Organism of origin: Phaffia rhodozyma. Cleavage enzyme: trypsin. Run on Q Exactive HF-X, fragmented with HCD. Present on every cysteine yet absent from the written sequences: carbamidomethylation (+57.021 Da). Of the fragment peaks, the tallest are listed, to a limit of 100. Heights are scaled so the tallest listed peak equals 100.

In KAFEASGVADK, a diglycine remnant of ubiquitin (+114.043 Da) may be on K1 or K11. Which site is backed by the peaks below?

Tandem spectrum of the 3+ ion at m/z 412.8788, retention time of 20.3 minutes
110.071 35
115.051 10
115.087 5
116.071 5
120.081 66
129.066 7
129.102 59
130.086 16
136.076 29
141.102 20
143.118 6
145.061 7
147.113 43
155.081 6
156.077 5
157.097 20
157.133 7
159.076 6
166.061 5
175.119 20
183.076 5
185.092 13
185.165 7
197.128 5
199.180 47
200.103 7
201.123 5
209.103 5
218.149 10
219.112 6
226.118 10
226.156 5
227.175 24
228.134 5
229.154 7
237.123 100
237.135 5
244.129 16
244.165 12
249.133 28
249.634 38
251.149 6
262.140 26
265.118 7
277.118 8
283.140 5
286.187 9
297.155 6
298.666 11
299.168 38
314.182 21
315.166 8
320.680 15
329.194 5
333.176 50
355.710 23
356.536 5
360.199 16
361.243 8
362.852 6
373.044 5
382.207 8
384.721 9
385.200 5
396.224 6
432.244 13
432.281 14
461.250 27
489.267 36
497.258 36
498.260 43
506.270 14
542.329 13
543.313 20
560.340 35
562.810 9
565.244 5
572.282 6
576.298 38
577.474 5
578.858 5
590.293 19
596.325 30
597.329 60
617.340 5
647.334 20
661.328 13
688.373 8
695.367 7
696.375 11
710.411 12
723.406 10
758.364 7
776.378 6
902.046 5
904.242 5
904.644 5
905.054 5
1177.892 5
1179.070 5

Checked against y1 at 147.113, y3 at 333.176 and y6 at 576.298: K1 fits, no fit for K11. Result: site K1, K[GG]AFEASGVADK.

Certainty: 99%
Peak labels:
120.081 → immonium F
129.102 → y1-H2O
333.176 → y3
147.113 → y1
576.298 → y6
489.267 → y5
461.250 → b3
262.140 → y2
314.182 → b2
647.334 → y7
590.293 → b4
130.086 → y1-NH3
244.129 → y2-H2O
432.244 → y4
661.328 → b5
286.187 → a2
315.166 → y3-H2O
758.364 → y8-H2O
572.282 → b4-H2O
776.378 → y8
297.155 → b2-NH3
228.134 → int(GVA)